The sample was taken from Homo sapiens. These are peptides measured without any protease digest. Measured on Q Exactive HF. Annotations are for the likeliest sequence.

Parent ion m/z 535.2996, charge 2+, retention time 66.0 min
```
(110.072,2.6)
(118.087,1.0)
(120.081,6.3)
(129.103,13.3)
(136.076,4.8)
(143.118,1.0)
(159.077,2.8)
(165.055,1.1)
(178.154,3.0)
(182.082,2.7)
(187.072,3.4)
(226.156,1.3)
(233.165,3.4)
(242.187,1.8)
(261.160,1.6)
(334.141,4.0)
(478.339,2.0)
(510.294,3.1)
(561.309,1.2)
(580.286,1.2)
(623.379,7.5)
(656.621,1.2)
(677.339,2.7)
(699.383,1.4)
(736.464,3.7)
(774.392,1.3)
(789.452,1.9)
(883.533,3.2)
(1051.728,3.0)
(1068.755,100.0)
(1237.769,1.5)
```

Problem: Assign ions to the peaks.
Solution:
118.087	y1
120.081	imm. F
136.076	imm. Y
159.077	a2
187.072	b2
334.141	b3
510.294	y4
623.379	y5
736.464	y6
789.452	b7
883.533	y7

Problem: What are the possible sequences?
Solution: GEFILKTYV
Confidence: very strong

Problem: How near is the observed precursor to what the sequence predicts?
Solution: Theory gives m/z 535.3001; the error is then -0.8 ppm.

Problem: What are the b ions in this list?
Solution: b2, b3 and b7.

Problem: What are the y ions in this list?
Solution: y1, y4, y5, y6 and y7.

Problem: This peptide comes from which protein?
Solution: Sentrin-specific protease 6 (SENP6, Q9GZR1), residues 82 to 90.